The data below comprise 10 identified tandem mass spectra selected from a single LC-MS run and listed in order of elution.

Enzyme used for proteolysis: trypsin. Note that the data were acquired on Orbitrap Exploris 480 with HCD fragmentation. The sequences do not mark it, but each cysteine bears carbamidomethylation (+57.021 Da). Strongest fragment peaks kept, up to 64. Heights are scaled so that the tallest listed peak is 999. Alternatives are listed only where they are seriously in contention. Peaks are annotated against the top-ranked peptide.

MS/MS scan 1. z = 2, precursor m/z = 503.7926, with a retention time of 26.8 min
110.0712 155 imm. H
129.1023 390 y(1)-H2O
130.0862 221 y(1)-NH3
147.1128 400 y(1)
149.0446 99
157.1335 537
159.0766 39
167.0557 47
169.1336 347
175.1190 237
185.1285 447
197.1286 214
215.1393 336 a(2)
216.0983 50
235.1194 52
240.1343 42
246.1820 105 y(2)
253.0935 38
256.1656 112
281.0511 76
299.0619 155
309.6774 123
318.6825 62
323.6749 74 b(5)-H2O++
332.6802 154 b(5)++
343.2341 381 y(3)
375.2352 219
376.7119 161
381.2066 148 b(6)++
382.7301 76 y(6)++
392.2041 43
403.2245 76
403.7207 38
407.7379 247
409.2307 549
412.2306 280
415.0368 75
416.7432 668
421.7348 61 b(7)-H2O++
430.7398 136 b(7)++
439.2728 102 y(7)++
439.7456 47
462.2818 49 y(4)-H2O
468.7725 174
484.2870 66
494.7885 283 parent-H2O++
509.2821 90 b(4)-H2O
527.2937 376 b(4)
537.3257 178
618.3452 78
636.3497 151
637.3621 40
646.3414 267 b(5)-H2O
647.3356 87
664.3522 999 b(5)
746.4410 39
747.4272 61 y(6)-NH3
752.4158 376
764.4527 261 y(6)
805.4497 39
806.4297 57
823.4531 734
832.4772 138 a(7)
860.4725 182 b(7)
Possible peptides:
* EIQRHPVK | 98%
Modified residues: none | Monoisotopic mass: 1005.5720 Da | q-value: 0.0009

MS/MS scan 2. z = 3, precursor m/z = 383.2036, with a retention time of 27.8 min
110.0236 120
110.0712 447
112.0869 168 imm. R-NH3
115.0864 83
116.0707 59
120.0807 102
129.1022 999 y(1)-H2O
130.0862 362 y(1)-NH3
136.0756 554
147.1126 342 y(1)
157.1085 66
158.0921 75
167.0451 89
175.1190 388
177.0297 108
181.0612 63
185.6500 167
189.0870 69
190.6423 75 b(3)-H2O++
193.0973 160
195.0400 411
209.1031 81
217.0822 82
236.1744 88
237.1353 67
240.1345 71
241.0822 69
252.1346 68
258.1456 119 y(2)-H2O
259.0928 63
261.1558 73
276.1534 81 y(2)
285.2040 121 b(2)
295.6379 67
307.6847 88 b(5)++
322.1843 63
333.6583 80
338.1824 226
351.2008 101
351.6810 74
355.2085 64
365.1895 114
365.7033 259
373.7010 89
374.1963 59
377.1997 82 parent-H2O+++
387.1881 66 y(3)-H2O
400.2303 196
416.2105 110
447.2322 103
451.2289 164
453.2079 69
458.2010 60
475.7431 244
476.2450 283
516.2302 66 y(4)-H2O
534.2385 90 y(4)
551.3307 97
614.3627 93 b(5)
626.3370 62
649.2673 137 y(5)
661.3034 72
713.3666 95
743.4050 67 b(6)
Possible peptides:
* RKLTDEEEK | 99%
Modified residues: none | Monoisotopic mass: 1146.5881 Da | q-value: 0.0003

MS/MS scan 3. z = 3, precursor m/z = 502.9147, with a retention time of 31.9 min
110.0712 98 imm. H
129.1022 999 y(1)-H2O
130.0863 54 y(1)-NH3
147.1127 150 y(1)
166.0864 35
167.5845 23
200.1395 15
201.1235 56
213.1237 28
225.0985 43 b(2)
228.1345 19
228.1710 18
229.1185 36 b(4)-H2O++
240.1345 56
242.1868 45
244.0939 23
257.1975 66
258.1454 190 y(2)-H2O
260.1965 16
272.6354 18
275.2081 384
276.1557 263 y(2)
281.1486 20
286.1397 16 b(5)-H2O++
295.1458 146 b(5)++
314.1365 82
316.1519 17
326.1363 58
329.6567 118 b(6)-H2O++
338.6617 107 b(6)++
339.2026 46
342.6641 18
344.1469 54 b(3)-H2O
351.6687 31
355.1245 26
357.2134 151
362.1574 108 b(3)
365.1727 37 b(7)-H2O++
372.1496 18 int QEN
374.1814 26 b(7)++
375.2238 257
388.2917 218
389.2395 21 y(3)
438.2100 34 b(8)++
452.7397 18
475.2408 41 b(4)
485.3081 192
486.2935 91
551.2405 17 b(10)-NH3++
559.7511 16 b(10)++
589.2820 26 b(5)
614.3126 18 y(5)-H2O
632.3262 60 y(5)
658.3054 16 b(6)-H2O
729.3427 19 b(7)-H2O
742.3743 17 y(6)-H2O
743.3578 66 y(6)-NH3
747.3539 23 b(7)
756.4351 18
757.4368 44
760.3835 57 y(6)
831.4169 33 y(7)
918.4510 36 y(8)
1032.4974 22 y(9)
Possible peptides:
* HSHINSAQENIEK | 99%
Modified residues: none | Monoisotopic mass: 1505.7223 Da | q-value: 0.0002

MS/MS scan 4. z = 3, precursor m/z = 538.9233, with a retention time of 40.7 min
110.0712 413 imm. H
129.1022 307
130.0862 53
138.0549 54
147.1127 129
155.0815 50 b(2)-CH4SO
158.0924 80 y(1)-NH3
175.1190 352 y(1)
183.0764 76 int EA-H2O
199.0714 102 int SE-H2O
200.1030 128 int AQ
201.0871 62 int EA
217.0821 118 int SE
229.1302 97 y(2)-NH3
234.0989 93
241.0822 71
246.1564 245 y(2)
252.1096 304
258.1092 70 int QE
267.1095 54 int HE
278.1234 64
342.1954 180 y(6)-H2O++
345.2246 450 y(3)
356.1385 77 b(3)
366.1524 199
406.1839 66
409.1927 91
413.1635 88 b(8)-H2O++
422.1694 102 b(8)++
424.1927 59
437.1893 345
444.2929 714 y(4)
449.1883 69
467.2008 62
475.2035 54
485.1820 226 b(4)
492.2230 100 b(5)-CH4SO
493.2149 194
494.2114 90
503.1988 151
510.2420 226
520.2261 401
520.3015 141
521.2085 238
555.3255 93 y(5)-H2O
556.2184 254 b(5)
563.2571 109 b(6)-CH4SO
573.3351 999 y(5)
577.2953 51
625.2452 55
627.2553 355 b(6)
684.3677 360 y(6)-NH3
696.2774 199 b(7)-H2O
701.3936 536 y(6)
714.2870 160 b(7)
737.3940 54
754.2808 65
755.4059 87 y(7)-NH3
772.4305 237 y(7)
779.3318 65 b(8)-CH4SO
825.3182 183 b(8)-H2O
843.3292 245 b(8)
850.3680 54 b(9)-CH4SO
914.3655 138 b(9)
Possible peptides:
* AM[Oxidation]HEAASEAQEVVAR | 99%
Modified residues: oxidation on M2 | Monoisotopic mass: 1613.7468 Da | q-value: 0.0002

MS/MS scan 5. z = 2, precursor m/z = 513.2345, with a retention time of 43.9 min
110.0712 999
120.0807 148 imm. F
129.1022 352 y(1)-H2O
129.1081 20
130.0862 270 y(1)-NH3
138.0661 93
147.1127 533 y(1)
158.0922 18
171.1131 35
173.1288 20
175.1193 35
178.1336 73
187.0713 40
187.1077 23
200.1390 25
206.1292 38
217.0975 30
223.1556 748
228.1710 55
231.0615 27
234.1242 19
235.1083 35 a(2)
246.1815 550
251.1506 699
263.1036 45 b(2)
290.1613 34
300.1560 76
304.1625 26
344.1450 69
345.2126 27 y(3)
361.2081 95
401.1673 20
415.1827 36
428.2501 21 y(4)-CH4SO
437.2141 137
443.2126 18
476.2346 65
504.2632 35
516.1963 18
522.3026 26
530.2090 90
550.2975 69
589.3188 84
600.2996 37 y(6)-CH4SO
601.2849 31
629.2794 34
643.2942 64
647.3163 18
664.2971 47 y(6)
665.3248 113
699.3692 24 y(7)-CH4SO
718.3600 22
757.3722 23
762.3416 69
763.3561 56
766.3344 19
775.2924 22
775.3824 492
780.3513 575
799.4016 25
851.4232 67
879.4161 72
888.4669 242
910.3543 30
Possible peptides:
* FDVGDM[Oxidation]PTK | 90%
Modified residues: oxidation on M6 | Monoisotopic mass: 1024.4535 Da | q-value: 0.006

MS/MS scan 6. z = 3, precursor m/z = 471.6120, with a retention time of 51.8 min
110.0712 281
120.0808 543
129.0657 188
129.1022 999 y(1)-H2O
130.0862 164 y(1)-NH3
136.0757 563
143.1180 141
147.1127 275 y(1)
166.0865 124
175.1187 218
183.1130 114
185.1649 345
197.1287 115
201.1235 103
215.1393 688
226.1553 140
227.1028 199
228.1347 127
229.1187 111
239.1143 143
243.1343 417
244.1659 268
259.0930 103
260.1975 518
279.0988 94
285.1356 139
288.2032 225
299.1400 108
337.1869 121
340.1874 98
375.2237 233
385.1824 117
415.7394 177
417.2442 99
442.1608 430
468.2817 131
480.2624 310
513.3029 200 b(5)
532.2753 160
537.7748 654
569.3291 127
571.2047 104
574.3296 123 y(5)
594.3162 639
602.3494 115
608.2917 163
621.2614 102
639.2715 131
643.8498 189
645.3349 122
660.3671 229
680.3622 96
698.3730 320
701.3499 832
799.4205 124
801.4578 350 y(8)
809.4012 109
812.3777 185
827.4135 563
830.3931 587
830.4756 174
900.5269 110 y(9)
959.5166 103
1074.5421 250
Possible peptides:
* KGVDIVGAVVRGDK | 90%
Modified residues: none | Monoisotopic mass: 1411.8147 Da | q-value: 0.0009

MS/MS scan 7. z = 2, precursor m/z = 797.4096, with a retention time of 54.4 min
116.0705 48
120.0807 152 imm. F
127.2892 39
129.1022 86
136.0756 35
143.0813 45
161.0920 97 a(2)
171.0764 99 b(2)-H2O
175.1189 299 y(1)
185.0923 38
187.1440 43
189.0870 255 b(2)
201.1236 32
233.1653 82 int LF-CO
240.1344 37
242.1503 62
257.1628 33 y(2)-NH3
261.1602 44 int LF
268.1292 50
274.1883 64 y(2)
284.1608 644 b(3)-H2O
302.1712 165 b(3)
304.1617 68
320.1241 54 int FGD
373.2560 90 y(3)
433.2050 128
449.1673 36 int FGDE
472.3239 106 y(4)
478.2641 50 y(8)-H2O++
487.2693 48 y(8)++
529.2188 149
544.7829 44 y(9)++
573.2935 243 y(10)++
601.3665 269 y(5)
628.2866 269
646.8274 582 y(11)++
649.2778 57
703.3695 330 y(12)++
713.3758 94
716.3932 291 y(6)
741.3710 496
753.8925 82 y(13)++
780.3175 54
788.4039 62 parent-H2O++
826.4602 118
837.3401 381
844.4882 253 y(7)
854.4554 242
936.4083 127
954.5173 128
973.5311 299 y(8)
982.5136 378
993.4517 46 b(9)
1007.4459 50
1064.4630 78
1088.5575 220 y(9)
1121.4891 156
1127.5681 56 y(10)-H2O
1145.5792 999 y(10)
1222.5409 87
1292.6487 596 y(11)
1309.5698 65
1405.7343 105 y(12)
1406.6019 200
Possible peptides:
* STLFGDEKDEVVVR | 99%
Modified residues: none | Monoisotopic mass: 1592.8046 Da | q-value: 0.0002
Apparently also in the isolation window: RCPDVIIQPSTGGAVGMTDEER, 3+, precursor 796.71. Ions: 304.1617 = y(2), 433.2050 = y(3), 529.2188 = b(4), 628.2866 = b(5), 649.2778 = y(5), 741.3710 = b(6), 780.3175 = y(6), 837.3401 = y(7), 854.4554 = b(7), 936.4083 = y(8), 982.5136 = b(8), 1007.4459 = y(9), 1064.4630 = y(10), 1121.4891 = y(11), 1222.5409 = y(12), 1309.5698 = y(13)

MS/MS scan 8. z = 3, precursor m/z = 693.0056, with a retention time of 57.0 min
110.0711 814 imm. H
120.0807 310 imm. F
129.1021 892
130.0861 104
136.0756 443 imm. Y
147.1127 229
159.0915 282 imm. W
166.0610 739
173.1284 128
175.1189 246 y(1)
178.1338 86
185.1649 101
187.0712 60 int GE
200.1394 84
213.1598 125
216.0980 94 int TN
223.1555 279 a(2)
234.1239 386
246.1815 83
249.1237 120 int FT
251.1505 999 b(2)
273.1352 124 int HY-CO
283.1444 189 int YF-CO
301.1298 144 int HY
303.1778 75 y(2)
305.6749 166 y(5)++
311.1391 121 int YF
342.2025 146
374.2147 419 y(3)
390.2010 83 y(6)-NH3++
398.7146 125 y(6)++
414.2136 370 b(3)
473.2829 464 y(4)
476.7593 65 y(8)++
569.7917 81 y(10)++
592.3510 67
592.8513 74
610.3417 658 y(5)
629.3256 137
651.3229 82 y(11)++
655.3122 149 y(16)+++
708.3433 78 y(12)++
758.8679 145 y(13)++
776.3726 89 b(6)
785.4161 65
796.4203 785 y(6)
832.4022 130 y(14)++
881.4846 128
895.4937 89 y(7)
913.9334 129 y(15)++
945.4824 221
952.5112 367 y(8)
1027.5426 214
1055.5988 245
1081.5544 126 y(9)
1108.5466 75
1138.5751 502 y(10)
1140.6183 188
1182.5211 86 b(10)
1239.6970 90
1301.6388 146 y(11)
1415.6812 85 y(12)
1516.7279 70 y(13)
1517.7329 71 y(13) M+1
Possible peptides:
* IHYFTNYGEGVWHVAQR | 99%
Modified residues: none | Monoisotopic mass: 2075.9966 Da | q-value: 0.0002

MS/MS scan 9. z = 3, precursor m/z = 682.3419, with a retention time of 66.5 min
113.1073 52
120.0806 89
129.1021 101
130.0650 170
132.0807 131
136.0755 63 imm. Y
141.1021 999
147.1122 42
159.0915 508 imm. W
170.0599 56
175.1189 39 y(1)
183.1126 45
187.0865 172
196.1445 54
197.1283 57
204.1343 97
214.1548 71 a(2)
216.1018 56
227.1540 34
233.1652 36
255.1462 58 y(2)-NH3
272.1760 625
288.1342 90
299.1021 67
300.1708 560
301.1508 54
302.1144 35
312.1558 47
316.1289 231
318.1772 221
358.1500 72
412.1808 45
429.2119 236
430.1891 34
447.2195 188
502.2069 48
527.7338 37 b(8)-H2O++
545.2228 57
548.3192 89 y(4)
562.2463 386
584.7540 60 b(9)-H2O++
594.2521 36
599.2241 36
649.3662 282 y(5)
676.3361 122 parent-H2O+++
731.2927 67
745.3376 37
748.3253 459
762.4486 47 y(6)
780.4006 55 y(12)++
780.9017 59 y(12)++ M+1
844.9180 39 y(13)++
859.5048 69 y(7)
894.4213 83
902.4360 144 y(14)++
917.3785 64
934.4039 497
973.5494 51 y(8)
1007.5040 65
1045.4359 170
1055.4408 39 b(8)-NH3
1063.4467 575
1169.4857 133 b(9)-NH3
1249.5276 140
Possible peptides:
* QLDEWREDNPLTYLPR | 99%
Modified residues: none | Monoisotopic mass: 2044.0014 Da | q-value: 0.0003
Apparently also in the isolation window: IWEWWDENGK, 2+, precursor 681.81. Ions: 147.1122 = y(1), 204.1343 = y(2), 300.1708 = b(2), 318.1772 = y(3), 429.2119 = b(3), 447.2195 = y(4), 562.2463 = y(5), 748.3253 = y(6), 934.4039 = y(7), 1045.4359 = b(7), 1063.4467 = y(8), 1249.5276 = y(9)

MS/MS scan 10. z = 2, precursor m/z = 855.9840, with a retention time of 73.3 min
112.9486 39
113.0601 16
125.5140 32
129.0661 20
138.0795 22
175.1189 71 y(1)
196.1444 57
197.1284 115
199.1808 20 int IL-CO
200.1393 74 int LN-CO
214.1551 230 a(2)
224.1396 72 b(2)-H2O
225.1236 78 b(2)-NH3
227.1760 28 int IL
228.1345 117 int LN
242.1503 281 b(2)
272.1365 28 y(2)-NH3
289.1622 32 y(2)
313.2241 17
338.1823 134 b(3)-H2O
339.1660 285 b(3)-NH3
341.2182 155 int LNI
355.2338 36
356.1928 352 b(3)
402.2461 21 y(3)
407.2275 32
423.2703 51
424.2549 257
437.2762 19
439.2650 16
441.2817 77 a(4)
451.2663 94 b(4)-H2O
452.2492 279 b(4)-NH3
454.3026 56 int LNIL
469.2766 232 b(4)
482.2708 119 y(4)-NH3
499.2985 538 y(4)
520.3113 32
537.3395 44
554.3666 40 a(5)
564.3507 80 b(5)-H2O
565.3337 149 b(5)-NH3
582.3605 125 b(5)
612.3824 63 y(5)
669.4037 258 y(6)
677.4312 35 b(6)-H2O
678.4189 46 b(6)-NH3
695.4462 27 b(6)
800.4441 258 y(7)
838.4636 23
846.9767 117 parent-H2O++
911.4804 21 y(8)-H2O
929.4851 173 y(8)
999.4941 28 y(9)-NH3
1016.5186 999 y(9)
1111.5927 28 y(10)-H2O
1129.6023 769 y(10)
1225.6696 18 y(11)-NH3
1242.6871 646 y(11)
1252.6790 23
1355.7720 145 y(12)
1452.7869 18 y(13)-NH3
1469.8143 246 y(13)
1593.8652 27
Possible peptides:
* QLNILISEMGLPLNR | 99%
Modified residues: none | Monoisotopic mass: 1709.9498 Da | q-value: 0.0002